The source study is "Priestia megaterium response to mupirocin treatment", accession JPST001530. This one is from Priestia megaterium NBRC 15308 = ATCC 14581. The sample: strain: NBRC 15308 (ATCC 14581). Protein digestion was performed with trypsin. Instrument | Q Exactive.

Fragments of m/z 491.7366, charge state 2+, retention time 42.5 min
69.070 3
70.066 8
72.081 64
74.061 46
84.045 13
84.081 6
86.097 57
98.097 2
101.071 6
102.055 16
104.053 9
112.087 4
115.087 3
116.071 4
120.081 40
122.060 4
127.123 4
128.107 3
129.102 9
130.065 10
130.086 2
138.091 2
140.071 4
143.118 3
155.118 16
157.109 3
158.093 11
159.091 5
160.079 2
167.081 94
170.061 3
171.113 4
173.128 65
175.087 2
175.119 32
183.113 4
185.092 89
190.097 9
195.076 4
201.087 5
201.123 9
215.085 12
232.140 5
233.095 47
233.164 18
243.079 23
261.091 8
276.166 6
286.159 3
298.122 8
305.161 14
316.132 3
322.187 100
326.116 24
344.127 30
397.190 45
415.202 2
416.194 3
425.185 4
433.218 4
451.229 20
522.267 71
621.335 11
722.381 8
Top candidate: EMTVAEFR - high, 99%
Mods: none | Theoretical neutral mass: 981.4590 Da | Matched intensity: 58% | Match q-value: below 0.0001
Labelled peaks: 72.08 = imm(V); 74.06 = imm(T); 84.05 = imm(E-H2O); 102.06 = a1; 104.05 = imm(M); 112.09 = imm(R-NH3); 120.08 = imm(F); 143.12 = internal VA-CO; 157.11 = y1-H2O; 158.09 = y1-NH3; 171.11 = internal VA; 173.13 = internal TV-CO; 175.12 = y1; 183.11 = internal TV-H2O; 201.09 = internal AE; 201.12 = internal TV; 233.10 = a2; 243.08 = b2-H2O; 261.09 = b2; 305.16 = y2-NH3; 322.19 = y2; 344.13 = b3-H2O; 433.22 = y3-H2O; 451.23 = y3; 522.27 = y4; 621.34 = y5; 722.38 = y6